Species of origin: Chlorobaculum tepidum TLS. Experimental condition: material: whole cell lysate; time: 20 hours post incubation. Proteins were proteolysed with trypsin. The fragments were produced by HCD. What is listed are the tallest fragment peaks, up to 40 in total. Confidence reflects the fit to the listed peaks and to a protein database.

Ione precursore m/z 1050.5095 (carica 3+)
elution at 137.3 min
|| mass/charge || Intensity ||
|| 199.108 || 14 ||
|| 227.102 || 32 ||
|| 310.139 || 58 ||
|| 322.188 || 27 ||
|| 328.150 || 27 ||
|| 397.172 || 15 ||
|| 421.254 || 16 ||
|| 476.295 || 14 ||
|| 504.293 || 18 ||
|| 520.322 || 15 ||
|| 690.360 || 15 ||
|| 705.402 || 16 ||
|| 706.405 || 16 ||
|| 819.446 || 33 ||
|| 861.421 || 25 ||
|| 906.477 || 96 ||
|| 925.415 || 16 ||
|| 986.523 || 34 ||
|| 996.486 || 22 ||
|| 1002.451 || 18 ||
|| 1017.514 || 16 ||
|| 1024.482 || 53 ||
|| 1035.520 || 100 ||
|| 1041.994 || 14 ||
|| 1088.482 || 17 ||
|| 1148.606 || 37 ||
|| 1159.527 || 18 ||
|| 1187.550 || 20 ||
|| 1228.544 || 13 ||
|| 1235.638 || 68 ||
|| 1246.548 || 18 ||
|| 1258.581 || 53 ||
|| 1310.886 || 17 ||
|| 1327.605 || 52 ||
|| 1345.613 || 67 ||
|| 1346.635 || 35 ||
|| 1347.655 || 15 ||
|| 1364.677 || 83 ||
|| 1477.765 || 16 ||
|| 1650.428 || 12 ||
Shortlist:
#1 VPVAHGEGNYYASPETIESLESNGQVVFR, almost certain, 99%
PTMs: none
Share of listed intensity explained: 81%
Bond coverage: 18 of 28
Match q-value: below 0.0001
Species: Chlorobaculum tepidum
Neutral mass: 3148.507 Da
Fragment matches:
199.11 → int PE-CO
227.10 → int PE
310.14 → int PET-H2O
322.19 → y2
328.15 → int PET
421.25 → y3
476.30 → a5
504.29 → b5
520.32 → y4
690.36 → b7
705.40 → y6
819.45 → y7
861.42 → b9
906.48 → y8
996.49 → a10
1017.51 → y9-H2O
1024.48 → b10
1035.52 → y9
1148.61 → y10
1187.55 → b11
1235.64 → y11
1258.58 → b12
1327.61 → b13-H2O
1345.61 → b13
1347.66 → y12-NH3
1364.68 → y12
1477.77 → y13